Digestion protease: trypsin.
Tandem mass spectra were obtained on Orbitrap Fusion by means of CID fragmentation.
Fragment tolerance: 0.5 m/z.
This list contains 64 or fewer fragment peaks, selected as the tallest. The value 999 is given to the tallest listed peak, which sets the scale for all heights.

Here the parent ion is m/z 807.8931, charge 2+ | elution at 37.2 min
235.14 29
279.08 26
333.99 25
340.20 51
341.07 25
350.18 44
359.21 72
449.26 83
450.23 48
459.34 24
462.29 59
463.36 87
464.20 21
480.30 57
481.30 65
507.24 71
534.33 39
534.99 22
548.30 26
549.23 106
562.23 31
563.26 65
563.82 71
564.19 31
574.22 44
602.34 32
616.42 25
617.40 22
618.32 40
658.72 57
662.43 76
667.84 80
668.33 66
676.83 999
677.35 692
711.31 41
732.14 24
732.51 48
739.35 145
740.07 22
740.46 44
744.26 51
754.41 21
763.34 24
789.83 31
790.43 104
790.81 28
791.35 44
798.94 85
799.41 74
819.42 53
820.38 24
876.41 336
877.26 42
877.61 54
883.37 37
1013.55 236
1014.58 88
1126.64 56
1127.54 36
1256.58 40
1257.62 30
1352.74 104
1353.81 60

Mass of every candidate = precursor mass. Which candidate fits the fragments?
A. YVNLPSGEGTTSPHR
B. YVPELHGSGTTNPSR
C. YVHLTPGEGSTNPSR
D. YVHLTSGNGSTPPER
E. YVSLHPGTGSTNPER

Option B, YVPELHGSGTTNPSR. Matching the b and y ions to the spectrum gives 3 for A, 16 for B, 9 for C, 2 for D and 7 for E.

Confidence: 99%
Labelled peaks: 235.14 -> a2 | 359.21 -> y3 | 507.24 -> y10 2+ | 563.82 -> y11 2+ | 602.34 -> b5 | 667.84 -> y13-H2O 2+ | 676.83 -> y13 2+ | 732.51 -> y7 | 739.35 -> b6 | 798.94 -> parent-H2O 2+ | 819.42 -> y8 | 820.38 -> y8 13C | 876.41 -> y9 | 877.26 -> y9 13C | 883.37 -> b8 | 1013.55 -> y10 | 1014.58 -> y10 13C | 1126.64 -> y11 | 1127.54 -> y11 13C | 1256.58 -> b12 | 1257.62 -> b12 13C | 1352.74 -> y13